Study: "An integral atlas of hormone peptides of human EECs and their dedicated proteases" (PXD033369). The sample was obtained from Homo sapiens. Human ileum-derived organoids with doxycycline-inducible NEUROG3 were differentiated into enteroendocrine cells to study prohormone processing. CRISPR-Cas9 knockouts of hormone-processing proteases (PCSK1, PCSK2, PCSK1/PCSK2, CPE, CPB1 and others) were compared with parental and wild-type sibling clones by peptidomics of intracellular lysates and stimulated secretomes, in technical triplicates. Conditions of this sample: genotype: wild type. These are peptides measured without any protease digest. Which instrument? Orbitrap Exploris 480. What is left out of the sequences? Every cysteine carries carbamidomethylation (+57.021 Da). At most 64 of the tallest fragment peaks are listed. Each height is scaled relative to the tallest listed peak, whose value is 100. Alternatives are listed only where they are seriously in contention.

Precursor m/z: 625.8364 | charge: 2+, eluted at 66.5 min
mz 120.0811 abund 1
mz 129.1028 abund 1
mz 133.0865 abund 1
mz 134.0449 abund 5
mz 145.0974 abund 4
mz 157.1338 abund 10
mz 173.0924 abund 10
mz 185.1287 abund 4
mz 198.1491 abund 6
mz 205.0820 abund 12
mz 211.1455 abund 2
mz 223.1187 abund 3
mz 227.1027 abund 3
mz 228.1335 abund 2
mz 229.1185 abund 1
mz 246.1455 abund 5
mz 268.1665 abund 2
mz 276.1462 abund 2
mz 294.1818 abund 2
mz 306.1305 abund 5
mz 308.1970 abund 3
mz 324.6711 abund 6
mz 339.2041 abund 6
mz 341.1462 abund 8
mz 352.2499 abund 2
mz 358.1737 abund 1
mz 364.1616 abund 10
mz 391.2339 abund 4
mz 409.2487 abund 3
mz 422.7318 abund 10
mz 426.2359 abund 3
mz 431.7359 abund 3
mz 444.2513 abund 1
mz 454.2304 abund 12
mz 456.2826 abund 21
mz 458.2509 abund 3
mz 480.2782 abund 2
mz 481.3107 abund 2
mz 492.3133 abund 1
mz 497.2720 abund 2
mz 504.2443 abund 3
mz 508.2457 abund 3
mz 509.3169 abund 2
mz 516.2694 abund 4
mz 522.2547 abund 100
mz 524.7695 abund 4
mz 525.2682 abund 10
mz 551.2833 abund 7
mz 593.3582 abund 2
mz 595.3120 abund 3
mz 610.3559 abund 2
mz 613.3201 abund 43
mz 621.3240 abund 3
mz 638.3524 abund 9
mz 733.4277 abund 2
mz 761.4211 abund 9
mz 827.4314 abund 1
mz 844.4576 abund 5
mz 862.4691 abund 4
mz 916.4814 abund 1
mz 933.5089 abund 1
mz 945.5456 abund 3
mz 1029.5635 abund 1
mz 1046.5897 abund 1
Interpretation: AIPENLPPLTAD
Chance of being right: 99%
Elemental formula: C56H91N13O19 | Calculated mass: 1249.6554 Da | Error: +2.3 ppm | Intensity explained: 38% | Order taken from the database: A1-I2, P3-N5, P8-L9
Ion assignments: y6 = 613.3201, y2 = 205.0820, int. IPEN = 454.2304, b5 = 525.2682, a2 = 157.1338, b6 = 638.3524, int. PEN = 341.1462, int. PENLP = 551.2833, y1 = 134.0449, y3 = 306.1305, y5 = 516.2694, b2 = 185.1287, b6-NH3 = 621.3240, y6-H2O = 595.3120, b5-NH3 = 508.2457, b9 = 945.5456, int. PPLT = 409.2487, int. LPP = 308.1970, a6 = 610.3559, a5 = 497.2720, b10 = 1046.5897, b10-NH3 = 1029.5635